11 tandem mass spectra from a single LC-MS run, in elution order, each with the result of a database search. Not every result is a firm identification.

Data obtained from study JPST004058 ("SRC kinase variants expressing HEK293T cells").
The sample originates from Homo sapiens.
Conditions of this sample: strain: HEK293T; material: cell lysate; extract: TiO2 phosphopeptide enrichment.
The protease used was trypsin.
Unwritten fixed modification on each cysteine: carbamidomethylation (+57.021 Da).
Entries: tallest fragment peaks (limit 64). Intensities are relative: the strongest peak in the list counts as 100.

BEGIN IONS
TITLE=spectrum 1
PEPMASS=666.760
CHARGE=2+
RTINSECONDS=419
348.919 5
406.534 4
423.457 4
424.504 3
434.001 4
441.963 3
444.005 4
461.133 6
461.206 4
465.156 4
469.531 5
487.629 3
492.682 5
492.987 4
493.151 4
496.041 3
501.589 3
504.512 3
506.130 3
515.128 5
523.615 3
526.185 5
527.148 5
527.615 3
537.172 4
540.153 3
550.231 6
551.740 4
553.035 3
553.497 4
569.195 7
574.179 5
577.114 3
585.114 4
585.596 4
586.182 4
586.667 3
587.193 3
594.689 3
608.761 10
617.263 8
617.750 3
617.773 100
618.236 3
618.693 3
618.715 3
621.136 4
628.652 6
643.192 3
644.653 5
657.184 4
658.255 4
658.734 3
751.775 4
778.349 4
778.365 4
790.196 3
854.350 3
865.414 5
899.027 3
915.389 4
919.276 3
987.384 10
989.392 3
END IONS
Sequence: YSHS(ph)GSSSPDTK (0.30); YS(ph)HSGSSSPDTK (0.15); YSHSGSSS(ph)PDTK (0.05)
The site of the modification is ambiguous.
Annotation (best match): 617.773 -> p-H3PO4++ | 658.255 -> p-NH3++ | 778.365 -> y(8) | 987.384 -> b(10)-H3PO4

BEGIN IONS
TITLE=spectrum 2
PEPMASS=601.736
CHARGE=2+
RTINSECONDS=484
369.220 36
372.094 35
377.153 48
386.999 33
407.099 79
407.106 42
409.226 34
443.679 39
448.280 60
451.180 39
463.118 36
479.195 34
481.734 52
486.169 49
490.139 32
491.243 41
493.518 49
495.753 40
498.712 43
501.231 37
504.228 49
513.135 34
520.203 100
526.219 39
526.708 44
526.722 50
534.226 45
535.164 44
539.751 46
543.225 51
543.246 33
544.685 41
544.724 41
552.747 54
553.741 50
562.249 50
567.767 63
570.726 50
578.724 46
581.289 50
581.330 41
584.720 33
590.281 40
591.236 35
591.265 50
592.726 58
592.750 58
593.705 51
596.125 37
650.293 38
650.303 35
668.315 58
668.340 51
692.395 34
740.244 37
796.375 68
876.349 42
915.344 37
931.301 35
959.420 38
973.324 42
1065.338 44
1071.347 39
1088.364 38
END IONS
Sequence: YY(ph)QSGDHPR (0.85); Y(ph)YQSGDHPR (0.10)
The site of the modification is ambiguous.
Annotation (best match): 407.099 -> b(2) | 409.226 -> y(3) | 520.203 -> y(8)++ | 535.164 -> b(3) | 552.747 -> p-H3PO4++ | 581.289 -> y(5) | 592.726 -> p-H2O++ | 650.303 -> y(6)-H2O | 668.315 -> y(6) | 796.375 -> y(7) | 931.301 -> b(7)

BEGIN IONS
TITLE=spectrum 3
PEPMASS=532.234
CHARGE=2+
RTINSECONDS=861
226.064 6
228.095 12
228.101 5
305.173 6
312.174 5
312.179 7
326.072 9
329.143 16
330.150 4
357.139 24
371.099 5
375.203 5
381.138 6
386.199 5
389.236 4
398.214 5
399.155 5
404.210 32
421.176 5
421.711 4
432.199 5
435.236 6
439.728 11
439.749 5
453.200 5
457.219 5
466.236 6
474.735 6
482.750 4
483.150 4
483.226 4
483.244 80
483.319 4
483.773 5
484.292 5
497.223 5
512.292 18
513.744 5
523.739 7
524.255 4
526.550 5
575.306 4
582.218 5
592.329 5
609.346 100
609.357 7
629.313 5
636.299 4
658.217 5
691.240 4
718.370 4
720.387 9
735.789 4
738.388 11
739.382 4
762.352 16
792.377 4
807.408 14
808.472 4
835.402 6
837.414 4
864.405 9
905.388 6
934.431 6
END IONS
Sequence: SAS(ph)EPSLHR (0.99)
Annotation: 228.101 -> b(3)-H3PO4 | 305.173 -> y(5)++ | 312.179 -> y(2) | 326.072 -> b(3) | 357.139 -> b(4)-H3PO4 | 404.210 -> y(7)-H3PO4++ | 435.236 -> int(PSLH) | 439.728 -> y(8)-H3PO4++ | 453.200 -> y(7)++ | 483.244 -> p-H3PO4++ | 512.292 -> y(4) | 592.329 -> y(5)-NH3 | 609.346 -> y(5) | 720.387 -> y(6)-H2O | 738.388 -> y(6) | 807.408 -> y(7)-H3PO4 | 905.388 -> y(7)

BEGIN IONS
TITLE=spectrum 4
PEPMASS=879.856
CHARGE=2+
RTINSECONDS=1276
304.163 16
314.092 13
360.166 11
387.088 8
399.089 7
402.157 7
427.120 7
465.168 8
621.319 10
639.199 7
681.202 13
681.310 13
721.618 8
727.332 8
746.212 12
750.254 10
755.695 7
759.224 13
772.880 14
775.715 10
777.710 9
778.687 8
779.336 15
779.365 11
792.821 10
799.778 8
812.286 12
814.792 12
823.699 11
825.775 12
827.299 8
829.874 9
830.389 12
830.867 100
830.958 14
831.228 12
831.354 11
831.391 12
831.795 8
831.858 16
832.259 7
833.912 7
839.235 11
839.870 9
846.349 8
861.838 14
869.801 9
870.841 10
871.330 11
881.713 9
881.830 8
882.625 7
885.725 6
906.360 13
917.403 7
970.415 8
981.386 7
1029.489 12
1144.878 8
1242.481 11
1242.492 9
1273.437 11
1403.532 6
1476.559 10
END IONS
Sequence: SSGS(ph)TTELHCVTDER (0.55); SSGST(ph)TELHCVTDER (0.15); SSGSTT(ph)ELHCVTDER (0.10); S(ph)SGSTTELHCVTDER (0.10)
The site of the modification is ambiguous.
Annotation (best match): 304.163 -> y(2) | 399.089 -> b(4) | 402.157 -> b(5)-H3PO4 | 427.120 -> int(GS(ph)TT) | 779.336 -> y(6) | 792.821 -> y(13)++ | 830.867 -> p-H3PO4++ | 870.841 -> p-H2O++ | 871.330 -> p-NH3++ | 1029.489 -> y(8)

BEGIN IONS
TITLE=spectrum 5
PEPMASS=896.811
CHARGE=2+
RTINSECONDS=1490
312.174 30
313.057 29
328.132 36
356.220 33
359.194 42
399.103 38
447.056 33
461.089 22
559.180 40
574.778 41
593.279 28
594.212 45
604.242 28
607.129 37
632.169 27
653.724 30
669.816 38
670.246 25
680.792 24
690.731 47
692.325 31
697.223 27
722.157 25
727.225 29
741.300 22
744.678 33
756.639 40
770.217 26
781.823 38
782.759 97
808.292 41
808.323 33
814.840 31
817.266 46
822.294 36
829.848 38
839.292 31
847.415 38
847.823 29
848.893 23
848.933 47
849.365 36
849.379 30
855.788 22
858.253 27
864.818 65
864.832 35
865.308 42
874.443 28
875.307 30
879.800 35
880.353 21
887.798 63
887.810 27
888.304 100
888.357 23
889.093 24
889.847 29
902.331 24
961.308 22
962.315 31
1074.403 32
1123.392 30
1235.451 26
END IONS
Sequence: DLSY(ph)CLSGM(ox)Y(ph)DHR (0.95)
Annotation: 312.174 -> y(2) | 559.180 -> b(4) | 670.246 -> y(4) | 782.759 -> y(11)++ | 817.266 -> y(5) | 839.292 -> y(12)++ | 847.823 -> p-H3PO4++ | 887.798 -> p-H2O++ | 888.304 -> p-NH3++ | 961.308 -> y(7) | 1074.403 -> y(8) | 1123.392 -> b(9)

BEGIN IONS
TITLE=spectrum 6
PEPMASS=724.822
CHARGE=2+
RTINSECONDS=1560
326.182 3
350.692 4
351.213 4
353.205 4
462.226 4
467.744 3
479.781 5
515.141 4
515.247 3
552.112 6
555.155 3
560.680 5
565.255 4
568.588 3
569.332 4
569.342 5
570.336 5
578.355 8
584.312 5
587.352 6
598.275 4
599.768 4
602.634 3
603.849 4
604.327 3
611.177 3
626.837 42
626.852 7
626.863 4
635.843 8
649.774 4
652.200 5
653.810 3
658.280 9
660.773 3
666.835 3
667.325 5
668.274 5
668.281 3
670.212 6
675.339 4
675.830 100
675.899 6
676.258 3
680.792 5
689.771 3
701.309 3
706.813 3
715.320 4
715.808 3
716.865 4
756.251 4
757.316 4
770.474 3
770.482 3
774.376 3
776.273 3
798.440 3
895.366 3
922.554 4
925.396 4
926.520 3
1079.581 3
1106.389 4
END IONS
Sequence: (pyro)-QAY(ph)EPPPPPAYR (0.80)
Annotation: 350.692 -> y(6)++ | 555.155 -> b(4) | 652.200 -> b(5) | 675.830 -> p-H3PO4++ | 715.808 -> p-H2O++

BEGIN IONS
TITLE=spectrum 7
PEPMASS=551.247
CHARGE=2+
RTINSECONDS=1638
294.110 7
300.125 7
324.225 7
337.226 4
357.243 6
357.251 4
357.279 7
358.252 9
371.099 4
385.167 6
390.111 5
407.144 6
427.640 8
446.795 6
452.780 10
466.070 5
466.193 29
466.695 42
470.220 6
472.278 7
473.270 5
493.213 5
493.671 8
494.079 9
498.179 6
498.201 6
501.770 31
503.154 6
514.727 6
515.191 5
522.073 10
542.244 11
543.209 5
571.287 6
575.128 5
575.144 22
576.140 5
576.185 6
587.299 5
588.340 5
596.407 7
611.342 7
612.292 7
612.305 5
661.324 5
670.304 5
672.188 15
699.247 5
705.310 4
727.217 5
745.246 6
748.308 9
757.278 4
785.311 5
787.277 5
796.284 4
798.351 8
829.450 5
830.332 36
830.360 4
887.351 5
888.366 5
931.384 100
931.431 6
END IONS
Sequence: GITY(ph)DDPIK (0.99)
Annotation: 357.251 -> y(3) | 466.193 -> y(7)++ | 472.278 -> y(4) | 515.191 -> b(4) | 542.244 -> p-H2O++ | 587.299 -> y(5) | 745.246 -> b(6) | 830.332 -> y(6) | 931.384 -> y(7)

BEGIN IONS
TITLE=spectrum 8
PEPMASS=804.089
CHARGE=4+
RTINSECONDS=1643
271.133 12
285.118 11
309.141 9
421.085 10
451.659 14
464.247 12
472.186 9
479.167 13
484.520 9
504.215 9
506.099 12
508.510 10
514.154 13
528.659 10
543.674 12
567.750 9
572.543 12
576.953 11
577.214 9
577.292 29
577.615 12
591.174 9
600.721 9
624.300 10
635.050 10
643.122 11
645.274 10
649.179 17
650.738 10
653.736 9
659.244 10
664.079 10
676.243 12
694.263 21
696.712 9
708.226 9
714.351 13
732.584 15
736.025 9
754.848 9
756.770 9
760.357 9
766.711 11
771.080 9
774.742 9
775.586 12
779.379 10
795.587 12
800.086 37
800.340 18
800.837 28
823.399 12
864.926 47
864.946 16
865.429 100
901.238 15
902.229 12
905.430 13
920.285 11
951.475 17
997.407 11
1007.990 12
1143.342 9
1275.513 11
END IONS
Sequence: S(ph)HMSGS(ph)PGPGGSNTAPSTPVIGGSDKPGMEEK (0.35); SHMS(ph)GS(ph)PGPGGSNTAPSTPVIGGSDKPGMEEK (0.15); S(ph)HMS(ph)GSPGPGGSNTAPSTPVIGGSDKPGMEEK (0.10)
The site of the modification is ambiguous.
Annotation (best match): 479.167 -> b(10)-H3PO4++ | 576.953 -> y(17)+++ | 591.174 -> b(12)-H2O++ | 624.300 -> y(12)++ | 649.179 -> b(6)-H3PO4 | 694.263 -> b(15)-H3PO4++ | 864.926 -> y(17)++ | 901.238 -> b(8) | 1007.990 -> y(20)++

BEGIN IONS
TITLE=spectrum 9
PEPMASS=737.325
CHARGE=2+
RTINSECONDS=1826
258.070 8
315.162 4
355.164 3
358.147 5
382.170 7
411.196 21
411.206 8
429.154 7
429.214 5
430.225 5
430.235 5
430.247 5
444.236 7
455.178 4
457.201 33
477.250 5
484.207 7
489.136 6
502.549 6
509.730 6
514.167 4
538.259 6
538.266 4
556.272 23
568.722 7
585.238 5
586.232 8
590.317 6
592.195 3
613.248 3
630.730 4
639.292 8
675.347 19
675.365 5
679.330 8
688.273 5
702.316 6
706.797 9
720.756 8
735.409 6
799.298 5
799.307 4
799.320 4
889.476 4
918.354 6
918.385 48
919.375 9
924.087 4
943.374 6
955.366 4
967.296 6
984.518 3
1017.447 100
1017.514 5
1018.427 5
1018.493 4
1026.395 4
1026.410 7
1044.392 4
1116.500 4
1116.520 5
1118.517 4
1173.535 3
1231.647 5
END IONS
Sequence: ADGGGVVY(ph)SGTPWK (0.99)
Annotation: 430.247 -> y(3) | 457.201 -> b(6) | 489.136 -> int(Y(ph)SGT) | 538.259 -> b(7)-H2O | 556.272 -> b(7) | 675.347 -> y(6) | 799.298 -> b(8) | 918.385 -> y(7) | 943.374 -> b(10) | 1017.447 -> y(8) | 1026.395 -> b(11)-H2O | 1044.392 -> b(11) | 1116.520 -> y(9) | 1173.535 -> y(10)

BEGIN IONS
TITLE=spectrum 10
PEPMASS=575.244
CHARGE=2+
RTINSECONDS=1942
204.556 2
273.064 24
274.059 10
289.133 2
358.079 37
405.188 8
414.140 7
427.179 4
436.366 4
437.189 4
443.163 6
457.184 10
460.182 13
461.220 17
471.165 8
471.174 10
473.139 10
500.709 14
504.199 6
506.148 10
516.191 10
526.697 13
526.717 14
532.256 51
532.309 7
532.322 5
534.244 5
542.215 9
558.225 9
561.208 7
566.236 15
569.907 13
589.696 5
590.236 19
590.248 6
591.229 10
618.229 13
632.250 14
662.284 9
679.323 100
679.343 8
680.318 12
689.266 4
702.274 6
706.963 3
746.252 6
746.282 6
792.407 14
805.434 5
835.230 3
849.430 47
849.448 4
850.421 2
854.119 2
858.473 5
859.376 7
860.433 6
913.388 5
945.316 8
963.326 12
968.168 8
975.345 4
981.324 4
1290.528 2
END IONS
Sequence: GY(ph)GLFAGPCK (0.99)
Annotation: 273.064 -> a(2) | 289.133 -> y(2)-H2O | 358.079 -> b(3) | 414.140 -> int(Y(ph)GL) | 461.220 -> y(4) | 471.165 -> b(4) | 532.256 -> y(5) | 561.208 -> int(Y(ph)GLF) | 566.236 -> p-H2O++ | 590.236 -> a(5) | 618.229 -> b(5) | 679.323 -> y(6) | 689.266 -> b(6) | 746.282 -> b(7) | 792.407 -> y(7) | 849.430 -> y(8)

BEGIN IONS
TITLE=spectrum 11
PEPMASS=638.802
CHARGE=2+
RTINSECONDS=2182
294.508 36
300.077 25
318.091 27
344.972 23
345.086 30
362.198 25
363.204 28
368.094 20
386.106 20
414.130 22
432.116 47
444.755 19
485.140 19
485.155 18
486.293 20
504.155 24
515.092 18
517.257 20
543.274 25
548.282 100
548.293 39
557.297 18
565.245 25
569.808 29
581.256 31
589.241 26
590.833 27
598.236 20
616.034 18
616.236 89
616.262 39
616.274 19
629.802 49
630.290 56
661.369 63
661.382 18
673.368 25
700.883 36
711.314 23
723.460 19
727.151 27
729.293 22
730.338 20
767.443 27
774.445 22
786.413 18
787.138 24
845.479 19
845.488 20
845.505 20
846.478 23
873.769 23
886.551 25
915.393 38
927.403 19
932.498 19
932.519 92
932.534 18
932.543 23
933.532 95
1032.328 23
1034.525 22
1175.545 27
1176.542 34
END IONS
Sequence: TY(ph)SALIWTNK (0.99)
Annotation: 345.086 -> b(2) | 362.198 -> y(3) | 432.116 -> b(3) | 485.140 -> b(4)-H2O | 548.282 -> y(4) | 616.236 -> b(5) | 629.802 -> p-H2O++ | 630.290 -> p-NH3++ | 661.369 -> y(5) | 711.314 -> b(6)-H2O | 774.445 -> y(6) | 845.488 -> y(7) | 915.393 -> b(7) | 932.519 -> y(8) | 1175.545 -> y(9) | 1176.542 -> y(9) isotope